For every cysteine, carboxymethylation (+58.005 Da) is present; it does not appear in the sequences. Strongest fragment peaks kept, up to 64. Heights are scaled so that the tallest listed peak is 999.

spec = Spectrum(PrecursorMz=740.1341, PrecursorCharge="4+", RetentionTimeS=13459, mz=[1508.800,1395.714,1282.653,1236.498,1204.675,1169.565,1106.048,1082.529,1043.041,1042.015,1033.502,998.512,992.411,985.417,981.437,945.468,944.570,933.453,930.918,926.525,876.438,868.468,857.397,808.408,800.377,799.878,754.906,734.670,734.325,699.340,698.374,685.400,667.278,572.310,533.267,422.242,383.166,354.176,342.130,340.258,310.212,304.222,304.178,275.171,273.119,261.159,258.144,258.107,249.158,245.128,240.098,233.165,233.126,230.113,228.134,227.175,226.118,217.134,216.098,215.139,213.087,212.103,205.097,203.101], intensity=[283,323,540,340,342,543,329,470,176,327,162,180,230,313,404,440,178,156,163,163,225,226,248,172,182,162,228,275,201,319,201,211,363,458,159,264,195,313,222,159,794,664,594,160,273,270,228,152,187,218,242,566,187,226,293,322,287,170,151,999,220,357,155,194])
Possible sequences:
1) ITIFGSGAGASCVNLLILSHHSEGLFQK: 0.90
Molecular formula: C132H209N35O40S
Monoisotopic mass: 2956.5117 Da
Bond coverage: 14 of 27
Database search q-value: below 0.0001
Order not shown by the fragments: I1-T2, I3-A8, G9-A10, C12-V13, N14-L15, S22-L25, Q27-K28
Identified fragments: b2 215.139, b3-H2O 310.212, y10 1169.565, y11 1282.653, y9 1082.529, y8 945.468, y20^2 1106.048, y18^2 1042.015, y12 1395.714, y13 1508.800, internal-GSGA 273.119, y3 422.242, y2-NH3 258.144, y13^2 754.906, y15^2 868.468, y12^2 698.374, y17^2 998.512, y7 808.408, y18-NH3^2 1033.502, y2 275.171, internal-LLI 340.258, y9-NH3^2 533.267, internal-SGA 216.098

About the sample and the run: Organisms in this study: Callithrix jacchus and Mus musculus. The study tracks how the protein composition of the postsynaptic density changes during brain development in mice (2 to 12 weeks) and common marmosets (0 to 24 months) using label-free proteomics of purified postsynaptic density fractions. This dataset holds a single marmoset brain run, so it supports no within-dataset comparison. Enzyme used for proteolysis: trypsin. The measurements used Q Exactive HF-X as the mass spectrometer and HCD for fragmentation.